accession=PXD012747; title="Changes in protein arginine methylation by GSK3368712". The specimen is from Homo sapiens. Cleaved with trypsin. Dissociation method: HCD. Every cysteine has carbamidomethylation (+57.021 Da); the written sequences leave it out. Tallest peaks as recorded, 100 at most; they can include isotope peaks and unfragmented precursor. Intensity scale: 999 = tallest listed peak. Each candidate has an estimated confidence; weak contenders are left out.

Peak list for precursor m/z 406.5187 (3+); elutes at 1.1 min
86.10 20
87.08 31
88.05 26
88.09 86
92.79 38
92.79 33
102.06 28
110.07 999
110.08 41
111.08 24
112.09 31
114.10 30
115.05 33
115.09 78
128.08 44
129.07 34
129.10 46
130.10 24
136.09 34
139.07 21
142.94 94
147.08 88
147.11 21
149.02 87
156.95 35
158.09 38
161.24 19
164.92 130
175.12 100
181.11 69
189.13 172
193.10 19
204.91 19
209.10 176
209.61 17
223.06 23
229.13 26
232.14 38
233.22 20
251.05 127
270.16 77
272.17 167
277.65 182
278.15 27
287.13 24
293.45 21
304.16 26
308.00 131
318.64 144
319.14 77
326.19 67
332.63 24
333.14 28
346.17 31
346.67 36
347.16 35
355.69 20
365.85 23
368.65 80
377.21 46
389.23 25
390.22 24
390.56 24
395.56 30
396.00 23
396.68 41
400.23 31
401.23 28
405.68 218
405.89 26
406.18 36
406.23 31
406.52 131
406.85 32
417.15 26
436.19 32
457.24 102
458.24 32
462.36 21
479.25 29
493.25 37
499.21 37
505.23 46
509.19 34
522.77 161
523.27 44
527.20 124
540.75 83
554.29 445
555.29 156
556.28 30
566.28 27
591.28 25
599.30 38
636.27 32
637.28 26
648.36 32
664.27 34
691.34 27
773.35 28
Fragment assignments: 110.07: immonium H; 111.08: immonium H 13C; 181.11: a(2); 189.13: y(1); 209.10: b(2); 277.65: y(4)^2+; 278.15: y(4)^2+ 13C; 326.19: y(2); 332.63: b(6)^2+; 346.17: y(5)^2+; 406.52: prec^3+; 406.85: prec^3+ 13C; 457.24: y(3); 458.24: y(3) 13C; 499.21: a(5); 505.23: y(8)^2+; 509.19: b(5)-H2O; 527.20: b(5); 540.75: y(9)^2+; 554.29: y(4); 555.29: y(4) 13C; 636.27: a(6); 637.28: a(6) 13C; 664.27: b(6); 691.34: y(5)
Call: HAASCHPMHR(+14.02) (prob. 99%)
PTMs: methylation on R10; Chemical formula: C49H76N20O13S2; Theoretical neutral mass: 1216.5342 Da; Precursor mass error: +0.0 ppm; Bonds covered: 7 of 9; Protein's organism: Homo sapiens; Precursor neutral mass: 1216.534 Da